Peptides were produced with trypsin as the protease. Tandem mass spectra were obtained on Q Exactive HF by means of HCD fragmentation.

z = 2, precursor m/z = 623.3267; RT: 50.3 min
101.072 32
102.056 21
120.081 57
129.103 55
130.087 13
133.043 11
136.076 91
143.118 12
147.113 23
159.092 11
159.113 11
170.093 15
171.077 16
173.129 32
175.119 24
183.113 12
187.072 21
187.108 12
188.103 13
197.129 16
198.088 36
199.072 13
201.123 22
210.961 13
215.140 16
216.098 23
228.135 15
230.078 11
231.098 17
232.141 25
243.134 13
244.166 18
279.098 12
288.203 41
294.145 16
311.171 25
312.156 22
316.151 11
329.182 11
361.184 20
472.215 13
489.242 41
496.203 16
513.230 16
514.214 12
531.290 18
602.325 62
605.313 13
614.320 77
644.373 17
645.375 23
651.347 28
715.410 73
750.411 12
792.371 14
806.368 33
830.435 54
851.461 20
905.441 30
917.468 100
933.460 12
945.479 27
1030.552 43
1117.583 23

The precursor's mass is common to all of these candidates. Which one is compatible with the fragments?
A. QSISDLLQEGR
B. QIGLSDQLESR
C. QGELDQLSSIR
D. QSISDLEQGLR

Answer: A
The b and y ion matches total 12 for A, 3 for B, 3 for C and 10 for D.

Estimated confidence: confident, 99%
Peaks accounted for: 101.07 [a1] | 102.06 [imm. E] | 173.13 [int SI-CO] | 175.12 [y1] | 183.11 [int SI-H2O] | 187.07 [int EG] | 188.10 [a2] | 198.09 [b2-H2O] | 199.07 [b2-NH3] | 201.12 [int SI] | 216.10 [b2] | 232.14 [y2] | 311.17 [b3-H2O] | 312.16 [b3-NH3] | 316.15 [int ISD] | 329.18 [b3] | 361.18 [y3] | 472.22 [y4-NH3] | 489.24 [y4] | 513.23 [b5-H2O] | 514.21 [b5-NH3] | 602.33 [y5] | 614.32 [precursor-H2O(2+)] | 715.41 [y6] | 830.44 [y7] | 917.47 [y8] | 1030.55 [y9] | 1117.58 [y10]
Likely interfering peptide: KGSSDPYAVITVGAQTFK, charge 3, m/z 623.66; its peaks: 147.11 [y1] | 651.35 [y6] | 750.41 [y7] | 806.37 [b8] | 851.46 [y8] | 905.44 [b9]